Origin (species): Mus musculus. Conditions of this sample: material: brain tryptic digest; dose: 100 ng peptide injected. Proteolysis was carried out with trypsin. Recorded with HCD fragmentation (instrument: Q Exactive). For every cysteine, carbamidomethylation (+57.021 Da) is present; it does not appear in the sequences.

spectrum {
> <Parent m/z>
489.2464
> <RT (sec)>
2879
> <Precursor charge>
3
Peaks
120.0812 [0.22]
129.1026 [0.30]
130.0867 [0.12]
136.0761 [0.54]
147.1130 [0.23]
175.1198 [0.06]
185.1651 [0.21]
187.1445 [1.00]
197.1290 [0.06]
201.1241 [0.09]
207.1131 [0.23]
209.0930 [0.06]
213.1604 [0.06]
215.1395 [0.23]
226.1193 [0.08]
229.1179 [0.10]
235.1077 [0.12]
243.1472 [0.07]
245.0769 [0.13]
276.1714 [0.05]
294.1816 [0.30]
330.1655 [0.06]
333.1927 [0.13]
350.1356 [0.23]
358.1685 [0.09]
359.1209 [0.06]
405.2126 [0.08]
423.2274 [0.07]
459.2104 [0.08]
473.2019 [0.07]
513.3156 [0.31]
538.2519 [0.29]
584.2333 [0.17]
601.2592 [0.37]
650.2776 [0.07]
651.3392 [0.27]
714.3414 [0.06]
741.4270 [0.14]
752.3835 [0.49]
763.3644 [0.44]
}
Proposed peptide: NKDDQITLDEFK
Confidence: 0.99
PTMs: none
Calculated monoisotopic mass: 1464.7096 Da
Explained intensity: 46%
Protein: Visinin-like protein 1 (Vsnl1, P62761)
Precursor neutral mass: 1464.717 Da
Stretches of unproven order: N1-K2
Fragment ions: y1 = 147.1130 | y2 = 294.1816 | y3 = 423.2274 | y4 = 538.2519 | y5 = 651.3392 | y6 = 752.3835 | b2 = 243.1472 | b3 = 358.1685 | b4 = 473.2019 | b5 = 601.2592 | b6 = 714.3414 | y1-H2O = 129.1026 | y1-NH3 = 130.0867 | y2-H2O = 276.1714 | y3-H2O = 405.2126 | b2-NH3 = 226.1193 | b5-NH3 = 584.2333 | int. TLD = 330.1655 | int. DDQ = 359.1209 | int. TLDE = 459.2104 | immonium F = 120.0812